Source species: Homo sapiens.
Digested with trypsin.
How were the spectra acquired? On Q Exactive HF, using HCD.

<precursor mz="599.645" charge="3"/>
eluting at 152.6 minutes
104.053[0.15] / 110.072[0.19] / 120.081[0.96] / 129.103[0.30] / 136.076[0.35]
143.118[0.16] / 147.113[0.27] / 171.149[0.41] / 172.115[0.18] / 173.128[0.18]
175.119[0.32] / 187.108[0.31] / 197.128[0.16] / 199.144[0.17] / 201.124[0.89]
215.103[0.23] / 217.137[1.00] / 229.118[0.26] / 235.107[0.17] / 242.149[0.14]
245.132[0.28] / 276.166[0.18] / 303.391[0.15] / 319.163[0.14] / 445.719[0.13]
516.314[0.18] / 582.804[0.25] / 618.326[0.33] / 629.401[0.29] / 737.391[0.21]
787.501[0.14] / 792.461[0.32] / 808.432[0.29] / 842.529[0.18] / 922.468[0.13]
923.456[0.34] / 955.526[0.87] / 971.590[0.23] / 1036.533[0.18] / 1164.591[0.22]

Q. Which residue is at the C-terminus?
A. R, arginine.

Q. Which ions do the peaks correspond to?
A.
  120.081 imm F
  923.456 y(8)
  618.326 y(12)++
  175.119 y(1)
  187.108 a(2)
  808.432 y(7)
  582.804 y(11)++
  215.103 b(2)
  1164.591 y(11)
  737.391 y(6)
  1036.533 y(9)
  276.166 y(2)
  242.149 internal LAG

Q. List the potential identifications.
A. VDFSLAGALN[+0.9840]AGFKETR
How sure: almost certain

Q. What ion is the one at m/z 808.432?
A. The peak at m/z 808.432 belongs to y(7), i.e. the last 7 residues (AGFKETR), charge 1+.